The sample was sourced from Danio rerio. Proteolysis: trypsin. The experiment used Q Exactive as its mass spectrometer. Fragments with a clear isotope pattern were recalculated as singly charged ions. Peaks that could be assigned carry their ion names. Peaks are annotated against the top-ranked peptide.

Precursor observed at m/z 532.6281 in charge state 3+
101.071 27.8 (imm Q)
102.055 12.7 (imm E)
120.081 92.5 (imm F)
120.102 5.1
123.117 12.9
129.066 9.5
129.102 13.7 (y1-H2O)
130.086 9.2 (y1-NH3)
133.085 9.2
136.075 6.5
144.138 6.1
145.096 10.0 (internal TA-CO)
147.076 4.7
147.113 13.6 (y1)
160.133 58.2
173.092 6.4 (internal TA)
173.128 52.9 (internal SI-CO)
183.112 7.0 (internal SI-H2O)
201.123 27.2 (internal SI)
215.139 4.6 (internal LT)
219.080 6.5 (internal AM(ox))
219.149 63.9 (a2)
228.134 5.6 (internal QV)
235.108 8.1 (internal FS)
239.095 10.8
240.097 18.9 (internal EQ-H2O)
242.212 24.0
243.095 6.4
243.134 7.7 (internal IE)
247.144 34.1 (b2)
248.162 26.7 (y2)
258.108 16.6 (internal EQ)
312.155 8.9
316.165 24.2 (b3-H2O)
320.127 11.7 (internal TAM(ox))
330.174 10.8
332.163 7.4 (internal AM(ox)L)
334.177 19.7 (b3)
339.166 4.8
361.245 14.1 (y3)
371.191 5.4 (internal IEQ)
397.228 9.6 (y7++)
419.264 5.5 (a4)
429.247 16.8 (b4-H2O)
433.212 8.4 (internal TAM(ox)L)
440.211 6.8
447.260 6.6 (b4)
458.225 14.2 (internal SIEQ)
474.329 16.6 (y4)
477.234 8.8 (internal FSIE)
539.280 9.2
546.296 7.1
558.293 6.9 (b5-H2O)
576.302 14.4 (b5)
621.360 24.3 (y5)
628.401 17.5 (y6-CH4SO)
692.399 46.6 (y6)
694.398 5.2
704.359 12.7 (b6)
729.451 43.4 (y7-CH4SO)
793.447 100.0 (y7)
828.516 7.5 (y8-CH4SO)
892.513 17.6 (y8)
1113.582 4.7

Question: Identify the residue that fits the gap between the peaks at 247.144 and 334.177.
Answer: The peaks are 87.033 apart, matching serine (S) with residue mass 87.032.

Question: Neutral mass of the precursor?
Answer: The calculation (m/z − 1.00728) × 3 returns 1594.862 Da.

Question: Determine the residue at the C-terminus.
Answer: Lysine [K].

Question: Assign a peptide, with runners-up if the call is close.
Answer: VFSIEQVTAM(ox)LLTK (secure)

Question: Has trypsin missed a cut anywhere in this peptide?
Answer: There are none.